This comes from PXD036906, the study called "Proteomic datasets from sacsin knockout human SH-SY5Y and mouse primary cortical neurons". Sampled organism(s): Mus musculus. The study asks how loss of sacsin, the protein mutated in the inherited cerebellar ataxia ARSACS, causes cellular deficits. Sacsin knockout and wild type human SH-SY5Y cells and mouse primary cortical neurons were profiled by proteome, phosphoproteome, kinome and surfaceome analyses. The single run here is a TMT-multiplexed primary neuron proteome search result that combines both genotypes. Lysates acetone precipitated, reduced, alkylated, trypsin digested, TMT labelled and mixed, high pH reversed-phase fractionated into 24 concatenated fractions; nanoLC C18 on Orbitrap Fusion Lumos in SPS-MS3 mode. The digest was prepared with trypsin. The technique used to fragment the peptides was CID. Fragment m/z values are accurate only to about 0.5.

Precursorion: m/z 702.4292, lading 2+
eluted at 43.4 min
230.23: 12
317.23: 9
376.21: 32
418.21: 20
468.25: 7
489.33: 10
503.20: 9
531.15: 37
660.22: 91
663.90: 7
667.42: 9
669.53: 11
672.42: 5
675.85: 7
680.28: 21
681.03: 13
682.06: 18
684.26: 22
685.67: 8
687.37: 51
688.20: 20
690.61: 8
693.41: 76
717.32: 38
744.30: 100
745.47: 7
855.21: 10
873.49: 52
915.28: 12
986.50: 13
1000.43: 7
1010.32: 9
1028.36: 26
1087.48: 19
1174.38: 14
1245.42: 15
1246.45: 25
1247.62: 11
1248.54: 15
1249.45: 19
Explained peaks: y5 744.30; b4 660.22; prec-H2O 2+ 693.41; y6 873.49; y4 687.37; b5 717.32; b3 531.15; y1 376.21; b8 1028.36; y4 M+1 688.20; b2 418.21; y8 1087.48; y7 986.50; b7 915.28; y2 489.33; b8-H2O 1010.32; a3 503.20; b1 317.23; a8 1000.43; y5 M+1 745.47
Proposed peptide: [+229.1629]-STIEGPTIK[+229.1629]
Estimated probability: 99%
Intensity explained: 71%
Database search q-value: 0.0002
Protein: Structural maintenance of chromosomes flexible hinge domain-containing protein 1 (Smchd1, Q6P5D8)
Position in protein: 1351-1359
Taxon: Mus musculus